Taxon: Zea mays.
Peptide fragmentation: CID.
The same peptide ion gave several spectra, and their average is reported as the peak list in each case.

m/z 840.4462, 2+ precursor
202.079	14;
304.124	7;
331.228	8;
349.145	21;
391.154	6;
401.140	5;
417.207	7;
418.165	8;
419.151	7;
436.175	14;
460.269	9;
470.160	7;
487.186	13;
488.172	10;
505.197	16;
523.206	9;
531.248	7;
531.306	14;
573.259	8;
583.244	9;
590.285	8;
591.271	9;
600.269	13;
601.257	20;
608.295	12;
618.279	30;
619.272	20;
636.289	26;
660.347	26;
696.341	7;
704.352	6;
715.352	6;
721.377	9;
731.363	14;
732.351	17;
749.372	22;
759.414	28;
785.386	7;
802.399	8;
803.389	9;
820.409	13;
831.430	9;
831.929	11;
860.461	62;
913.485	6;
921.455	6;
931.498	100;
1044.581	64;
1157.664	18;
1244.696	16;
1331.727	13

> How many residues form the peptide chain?
It has 16 residues.

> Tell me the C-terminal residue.
K = lysine.

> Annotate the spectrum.
202.079,b2
331.228,y3
349.145,b3
418.165,b4-H2O
419.151,b4-NH3
436.175,b4
460.269,y4
505.197,b5-H2O
523.206,b5
531.306,y5
608.295,a6
618.279,b6-H2O
619.272,b6-H2O M+1
636.289,b6
660.347,y6
721.377,a7
731.363,b7-H2O
732.351,b7-NH3
749.372,b7
759.414,y7
802.399,b8-H2O
803.389,b8-NH3
820.409,b8
831.430,precursor-H2O++
831.929,precursor-NH3++
860.461,y8
913.485,y9-H2O
921.455,b9
931.498,y9
1044.581,y10
1157.664,y11
1244.696,y12
1331.727,y13

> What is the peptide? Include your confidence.
SNFSSLLATVEAELAK
Match confidence: 0.99
Not ruled out: none found